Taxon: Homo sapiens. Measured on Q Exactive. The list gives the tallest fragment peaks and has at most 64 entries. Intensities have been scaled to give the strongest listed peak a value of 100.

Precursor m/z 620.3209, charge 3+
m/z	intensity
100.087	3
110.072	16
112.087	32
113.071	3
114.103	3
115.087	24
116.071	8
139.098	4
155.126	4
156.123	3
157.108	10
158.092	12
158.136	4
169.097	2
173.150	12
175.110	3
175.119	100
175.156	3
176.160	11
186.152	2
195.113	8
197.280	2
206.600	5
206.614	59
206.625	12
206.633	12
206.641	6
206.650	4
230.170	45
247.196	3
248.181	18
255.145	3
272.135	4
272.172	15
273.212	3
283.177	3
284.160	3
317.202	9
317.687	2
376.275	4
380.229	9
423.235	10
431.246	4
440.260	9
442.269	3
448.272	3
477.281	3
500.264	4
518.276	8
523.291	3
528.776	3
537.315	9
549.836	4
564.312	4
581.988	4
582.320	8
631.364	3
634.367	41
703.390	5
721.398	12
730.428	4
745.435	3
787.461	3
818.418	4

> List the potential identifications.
{"[+229.1629]-SNSLRRDS[+79.9663]PPPPAR": 0.95}

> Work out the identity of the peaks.
112.09: immonium R-NH3
157.11: y1-H2O
158.09: y1-NH3
175.12: y1
230.17: cleaved tag
317.20: b1
317.69: y6++
423.24: y4-NH3
431.25: b2
440.26: y4
500.26: b3-H2O
518.28: b3
537.32: y5
564.31: b8-H3PO4++
631.36: b4
634.37: y6
703.39: y7-H3PO4
787.46: b5
818.42: y8-H3PO4

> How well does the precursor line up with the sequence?
By calculation the m/z is 620.3211, which means an error of -0.3 ppm.

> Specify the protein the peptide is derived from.
Serine/threonine-protein kinase PAK 4 (PAK4, O96013), residues 97 to 110.

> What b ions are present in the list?
b1, b2, b3, b4 and b5.